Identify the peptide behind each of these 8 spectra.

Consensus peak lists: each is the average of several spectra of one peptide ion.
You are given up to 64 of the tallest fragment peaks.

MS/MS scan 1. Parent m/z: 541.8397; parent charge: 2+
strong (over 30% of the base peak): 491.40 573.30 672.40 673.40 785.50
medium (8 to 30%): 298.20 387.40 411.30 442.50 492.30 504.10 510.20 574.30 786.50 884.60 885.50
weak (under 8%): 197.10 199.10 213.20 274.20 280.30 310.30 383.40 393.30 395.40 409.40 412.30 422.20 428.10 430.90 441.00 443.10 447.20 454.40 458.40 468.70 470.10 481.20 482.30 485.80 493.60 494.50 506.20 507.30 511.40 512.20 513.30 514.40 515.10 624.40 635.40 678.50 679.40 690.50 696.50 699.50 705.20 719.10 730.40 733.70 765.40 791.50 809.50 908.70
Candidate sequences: {"TPVLVWLVR": 0.99}
Bonds covered: 8 of 8 | From protein: Arginine ABC transporter permease protein ArtM (artM, P0AE30)
Explained peaks: 199.10 (b_2), 274.20 (y_2), 298.20 (b_3), 387.40 (y_3), 411.30 (b_4), 412.30 (b_4 M+1), 491.40 (y_8++), 510.20 (b_5), 511.40 (b_5 M+1), 573.30 (y_4), 574.30 (y_4 M+1), 672.40 (y_5), 673.40 (y_5 M+1), 678.50 (b_6-H2O), 696.50 (b_6), 785.50 (y_6), 786.50 (y_6 M+1), 791.50 (b_7-H2O), 809.50 (b_7), 884.60 (y_7), 885.50 (y_7 M+1), 908.70 (b_8)

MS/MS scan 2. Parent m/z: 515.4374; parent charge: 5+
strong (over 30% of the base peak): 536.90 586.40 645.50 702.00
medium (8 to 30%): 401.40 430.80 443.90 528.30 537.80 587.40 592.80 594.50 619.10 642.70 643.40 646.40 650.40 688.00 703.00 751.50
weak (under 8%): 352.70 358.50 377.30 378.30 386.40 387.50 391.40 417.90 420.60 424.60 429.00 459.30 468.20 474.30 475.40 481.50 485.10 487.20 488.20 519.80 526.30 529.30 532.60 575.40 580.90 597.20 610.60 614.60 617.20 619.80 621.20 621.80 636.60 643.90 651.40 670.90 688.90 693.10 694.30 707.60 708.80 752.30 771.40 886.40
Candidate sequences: {"TSEELHHYYEIVWDEEQTHK": 0.99}
Bonds covered: 6 of 19 | From protein: UPF0227 protein YcfP (ycfP, P0A8E1)
Explained peaks: 430.80 (b_10+++), 443.90 (y_7++), 536.90 (y_8++), 586.40 (y_9++), 642.70 (y_10++), 645.50 (b_10++), 688.00 (b_16+++), 702.00 (b_11++), 751.50 (b_12++), 771.40 (y_6), 886.40 (y_7)

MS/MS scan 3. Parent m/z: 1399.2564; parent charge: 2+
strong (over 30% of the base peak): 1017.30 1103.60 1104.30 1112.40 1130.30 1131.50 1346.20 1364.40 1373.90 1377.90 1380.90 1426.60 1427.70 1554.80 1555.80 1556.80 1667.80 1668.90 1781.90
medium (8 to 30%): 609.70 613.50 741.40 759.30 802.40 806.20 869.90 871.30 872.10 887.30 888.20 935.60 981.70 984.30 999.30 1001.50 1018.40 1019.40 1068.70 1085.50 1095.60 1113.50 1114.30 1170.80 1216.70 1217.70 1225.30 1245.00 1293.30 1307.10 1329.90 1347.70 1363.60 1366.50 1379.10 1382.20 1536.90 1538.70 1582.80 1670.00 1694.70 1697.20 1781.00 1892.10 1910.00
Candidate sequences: {"SLQEAVMEEIIKPILPAEWLTSATK": 0.99}
Bonds covered: 10 of 24 | From protein: S-adenosylmethionine synthase (metK, P0A817)
Explained peaks: 741.40 (b_7-H2O), 759.30 (b_7), 806.20 (y_7), 871.30 (b_8-NH3), 888.20 (b_8), 999.30 (b_9-H2O), 1017.30 (b_9), 1018.40 (b_9 M+1), 1085.50 (y_19++ or y_10-H2O), 1103.60 (y_10), 1112.40 (b_10-H2O), 1130.30 (b_10), 1131.50 (b_10 M+1), 1170.80 (y_21++), 1216.70 (y_11), 1217.70 (y_11 M+1), 1225.30 (b_11-H2O), 1426.60 (y_13), 1427.70 (y_13 M+1), 1554.80 (y_14), 1555.80 (y_14 M+1), 1667.80 (y_15), 1668.90 (y_15 M+1), 1694.70 (b_15), 1781.00 (y_16), 1910.00 (y_17)

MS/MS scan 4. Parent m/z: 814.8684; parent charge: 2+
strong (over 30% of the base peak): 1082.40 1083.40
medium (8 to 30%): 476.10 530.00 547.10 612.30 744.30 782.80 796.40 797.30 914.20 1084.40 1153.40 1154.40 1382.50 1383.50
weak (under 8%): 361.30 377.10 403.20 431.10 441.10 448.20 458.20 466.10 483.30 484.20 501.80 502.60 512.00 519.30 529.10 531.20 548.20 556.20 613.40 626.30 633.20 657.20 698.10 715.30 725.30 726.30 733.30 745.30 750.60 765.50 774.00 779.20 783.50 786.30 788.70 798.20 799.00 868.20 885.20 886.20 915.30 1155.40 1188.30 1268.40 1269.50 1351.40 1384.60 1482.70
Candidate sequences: {"VM(+15.99)NDAPAVASTDYMK": 0.99}
Bonds covered: 10 of 14 | From protein: Pyruvate dehydrogenase E1 component (aceE, P0AFG8)
Explained peaks: 441.10 (y_3), 476.10 (b_4), 529.10 (b_5-H2O), 530.00 (b_5-NH3), 547.10 (b_5), 548.20 (b_5 M+1), 556.20 (y_4), 657.20 (y_5), 698.10 (b_7-NH3), 715.30 (b_7), 744.30 (y_6), 745.30 (y_6 M+1), 786.30 (a_8), 796.40 (b_8-H2O), 797.30 (b_8-NH3 or y_7-H2O), 868.20 (b_9-NH3), 885.20 (b_9), 886.20 (b_9 M+1), 914.20 (y_8), 915.30 (y_8 M+1), 1082.40 (y_10), 1083.40 (y_10 M+1), 1153.40 (y_11), 1154.40 (y_11 M+1), 1188.30 (b_12), 1268.40 (y_12), 1351.40 (b_13), 1382.50 (y_13), 1383.50 (y_13 M+1)

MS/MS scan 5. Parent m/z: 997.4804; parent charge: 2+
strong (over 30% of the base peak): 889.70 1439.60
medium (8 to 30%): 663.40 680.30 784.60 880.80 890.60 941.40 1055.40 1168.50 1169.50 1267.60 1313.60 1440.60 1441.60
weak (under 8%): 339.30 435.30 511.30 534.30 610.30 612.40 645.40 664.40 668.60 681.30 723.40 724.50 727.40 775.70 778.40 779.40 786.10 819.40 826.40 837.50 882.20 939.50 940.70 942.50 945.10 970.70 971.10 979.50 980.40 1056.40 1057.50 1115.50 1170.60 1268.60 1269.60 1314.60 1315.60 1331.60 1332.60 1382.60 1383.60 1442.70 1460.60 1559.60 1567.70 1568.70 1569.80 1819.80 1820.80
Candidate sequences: {"SEPIKGDVLNYDEVMER": 0.99}
Bonds covered: 13 of 16 | From protein: Formate acetyltransferase 1 (pflB, P09373)
Explained peaks: 435.30 (y_3), 534.30 (y_4), 612.40 (b_6), 645.40 (y_5-H2O), 663.40 (y_5), 664.40 (y_5 M+1), 727.40 (b_7), 778.40 (y_6), 779.40 (y_6 M+1), 784.60 (y_13++), 826.40 (b_8), 889.70 (y_15++), 939.50 (b_9), 941.40 (y_7), 942.50 (y_7 M+1), 1055.40 (y_8), 1056.40 (y_8 M+1), 1168.50 (y_9), 1169.50 (y_9 M+1), 1267.60 (y_10), 1268.60 (y_10 M+1), 1313.60 (b_12-H2O), 1331.60 (b_12), 1332.60 (b_12 M+1), 1382.60 (y_11), 1383.60 (y_11 M+1), 1439.60 (y_12), 1440.60 (y_12 M+1), 1460.60 (b_13), 1567.70 (y_13), 1568.70 (y_13 M+1), 1819.80 (b_16), 1820.80 (b_16 M+1)

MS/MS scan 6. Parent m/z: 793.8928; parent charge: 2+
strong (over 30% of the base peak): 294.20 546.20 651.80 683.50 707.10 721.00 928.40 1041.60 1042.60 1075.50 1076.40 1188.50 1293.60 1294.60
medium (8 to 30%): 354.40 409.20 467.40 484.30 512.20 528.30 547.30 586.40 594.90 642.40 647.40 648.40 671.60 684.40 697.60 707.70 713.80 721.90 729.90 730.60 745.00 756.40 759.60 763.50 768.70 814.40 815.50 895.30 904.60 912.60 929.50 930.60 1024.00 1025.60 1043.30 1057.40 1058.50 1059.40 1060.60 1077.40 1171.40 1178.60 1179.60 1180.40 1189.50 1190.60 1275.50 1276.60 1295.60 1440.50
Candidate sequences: {"VGELLFNMHHDFK": 0.99}
Bonds covered: 10 of 12 | From protein: Carboxy-S-adenosyl-L-methionine synthase (cmoA, P76290)
Explained peaks: 294.20 (y_2), 409.20 (y_3), 484.30 (a_5), 512.20 (b_5), 528.30 (y_4-H2O), 546.20 (y_4), 547.30 (y_4 M+1), 594.90 (y_9++), 651.80 (y_10++), 683.50 (y_5), 684.40 (y_5 M+1), 721.00 (b_12++), 756.40 (b_7-NH3), 814.40 (y_6), 904.60 (b_8), 928.40 (y_7), 929.50 (y_7 M+1), 1041.60 (b_9), 1042.60 (b_9 M+1), 1058.50 (y_8-NH3), 1059.40 (y_8-NH3 M+1), 1075.50 (y_8), 1076.40 (y_8 M+1), 1178.60 (b_10), 1179.60 (b_10 M+1), 1188.50 (y_9), 1189.50 (y_9 M+1), 1293.60 (b_11), 1294.60 (b_11 M+1)

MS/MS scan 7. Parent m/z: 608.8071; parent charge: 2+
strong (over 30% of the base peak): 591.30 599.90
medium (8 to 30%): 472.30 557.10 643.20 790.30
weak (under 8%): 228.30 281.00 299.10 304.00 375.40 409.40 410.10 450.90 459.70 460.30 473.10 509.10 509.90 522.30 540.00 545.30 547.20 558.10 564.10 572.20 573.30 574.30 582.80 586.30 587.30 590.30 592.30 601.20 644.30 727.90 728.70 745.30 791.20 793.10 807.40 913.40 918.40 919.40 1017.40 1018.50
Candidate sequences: {"QAVQFGNPAER": 0.99}
Bonds covered: 6 of 10 | From protein: Lactaldehyde dehydrogenase (aldA, P25553)
Explained peaks: 299.10 (b_3), 410.10 (b_4-NH3), 459.70 (y_8++), 472.30 (y_4), 473.10 (y_4 M+1), 557.10 (b_5-NH3), 558.10 (b_5-NH3 M+1), 574.30 (b_5), 586.30 (y_5), 587.30 (y_5 M+1), 599.90 (prec-H2O++), 643.20 (y_6), 644.30 (y_6 M+1), 790.30 (y_7), 791.20 (y_7 M+1), 918.40 (y_8), 919.40 (y_8 M+1), 1017.40 (y_9), 1018.50 (y_9 M+1)

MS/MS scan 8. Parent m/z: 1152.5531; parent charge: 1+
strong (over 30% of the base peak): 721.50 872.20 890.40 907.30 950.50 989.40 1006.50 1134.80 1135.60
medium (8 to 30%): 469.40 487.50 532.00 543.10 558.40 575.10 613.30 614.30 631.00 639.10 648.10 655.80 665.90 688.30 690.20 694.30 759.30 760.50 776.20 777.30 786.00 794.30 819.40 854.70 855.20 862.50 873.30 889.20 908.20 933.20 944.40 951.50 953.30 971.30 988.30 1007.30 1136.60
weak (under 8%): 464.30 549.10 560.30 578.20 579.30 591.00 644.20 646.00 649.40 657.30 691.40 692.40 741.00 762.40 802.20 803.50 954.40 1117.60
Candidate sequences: {"SDNDYAQLVK": 0.99}
Bonds covered: 6 of 9 | From protein: Xaa-Pro dipeptidase (pepQ, P21165)
Explained peaks: 469.40 (y_4-H2O), 558.40 (y_5), 721.50 (y_6), 794.30 (b_7), 819.40 (y_7-NH3), 890.40 (b_8-NH3), 907.30 (b_8), 908.20 (b_8 M+1), 950.50 (y_8), 951.50 (y_8 M+1), 989.40 (b_9-NH3), 1006.50 (b_9)

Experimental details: The sample was taken from Escherichia coli. Fragment ions were generated by CID. Fragments were measured at unit resolution, so match them within 0.5 m/z.